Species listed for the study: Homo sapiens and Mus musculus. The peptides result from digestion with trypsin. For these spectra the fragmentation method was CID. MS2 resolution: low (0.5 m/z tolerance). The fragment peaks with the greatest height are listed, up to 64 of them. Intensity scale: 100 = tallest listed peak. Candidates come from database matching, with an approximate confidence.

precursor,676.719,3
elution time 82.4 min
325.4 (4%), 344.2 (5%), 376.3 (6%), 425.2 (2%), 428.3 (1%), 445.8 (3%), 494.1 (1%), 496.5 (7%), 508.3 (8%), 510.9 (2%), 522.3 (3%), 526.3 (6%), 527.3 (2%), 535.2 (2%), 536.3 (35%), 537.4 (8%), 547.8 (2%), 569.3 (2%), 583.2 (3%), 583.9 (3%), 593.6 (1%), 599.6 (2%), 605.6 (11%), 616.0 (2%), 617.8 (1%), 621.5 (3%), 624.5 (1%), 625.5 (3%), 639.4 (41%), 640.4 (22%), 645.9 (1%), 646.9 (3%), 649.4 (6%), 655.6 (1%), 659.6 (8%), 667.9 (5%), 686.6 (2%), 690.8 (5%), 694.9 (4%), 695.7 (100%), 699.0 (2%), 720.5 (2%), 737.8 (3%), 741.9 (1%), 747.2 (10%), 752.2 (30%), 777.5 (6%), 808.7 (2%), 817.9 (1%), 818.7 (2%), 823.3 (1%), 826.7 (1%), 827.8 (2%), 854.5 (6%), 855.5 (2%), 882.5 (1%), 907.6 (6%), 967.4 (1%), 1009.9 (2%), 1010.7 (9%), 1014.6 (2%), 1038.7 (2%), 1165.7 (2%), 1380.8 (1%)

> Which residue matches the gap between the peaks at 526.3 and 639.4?
Measured gap 113.1 versus residue mass 113.1: a match to leucine or isoleucine (L/I).

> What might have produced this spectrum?
DVPTILPPGFTIGAIC[Carbamidomethyl]K[TMT6plex]
Conf.: high, 99%

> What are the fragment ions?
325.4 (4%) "y3^2", 344.2 (5%) "unassigned", 376.3 (6%) "y1", 425.2 (2%) "unassigned", 428.3 (1%) "unassigned", 445.8 (3%) "unassigned", 494.1 (1%) "unassigned", 496.5 (7%) "y7^2", 508.3 (8%) "b5-H2O", 510.9 (2%) "unassigned", 522.3 (3%) "unassigned", 526.3 (6%) "b5", 527.3 (2%) "b5 M+1", 535.2 (2%) "unassigned", 536.3 (35%) "y2", 537.4 (8%) "y2 M+1", 547.8 (2%) "unassigned", 569.3 (2%) "unassigned", 583.2 (3%) "unassigned", 583.9 (3%) "unassigned", 593.6 (1%) "unassigned", 599.6 (2%) "unassigned", 605.6 (11%) "unassigned", 616.0 (2%) "unassigned", 617.8 (1%) "unassigned", 621.5 (3%) "unassigned", 624.5 (1%) "unassigned", 625.5 (3%) "unassigned", 639.4 (41%) "b6", 640.4 (22%) "b6 M+1", 645.9 (1%) "unassigned", 646.9 (3%) "y10^2", 649.4 (6%) "y3", 655.6 (1%) "unassigned", 659.6 (8%) "unassigned", 667.9 (5%) "unassigned", 686.6 (2%) "unassigned", 690.8 (5%) "unassigned", 694.9 (4%) "unassigned", 695.7 (100%) "y11^2", 699.0 (2%) "unassigned", 720.5 (2%) "y4", 737.8 (3%) "unassigned", 741.9 (1%) "unassigned", 747.2 (10%) "b15^2", 752.2 (30%) "y12^2", 777.5 (6%) "y5", 808.7 (2%) "unassigned", 817.9 (1%) "unassigned", 818.7 (2%) "unassigned", 823.3 (1%) "unassigned", 826.7 (1%) "unassigned", 827.8 (2%) "unassigned", 854.5 (6%) "unassigned", 855.5 (2%) "unassigned", 882.5 (1%) "unassigned", 907.6 (6%) "y15^2", 967.4 (1%) "unassigned", 1009.9 (2%) "unassigned", 1010.7 (9%) "unassigned", 1014.6 (2%) "unassigned", 1038.7 (2%) "unassigned", 1165.7 (2%) "unassigned", 1380.8 (1%) "unassigned"

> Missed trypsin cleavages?
No.

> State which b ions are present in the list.
b5, b6 and b15.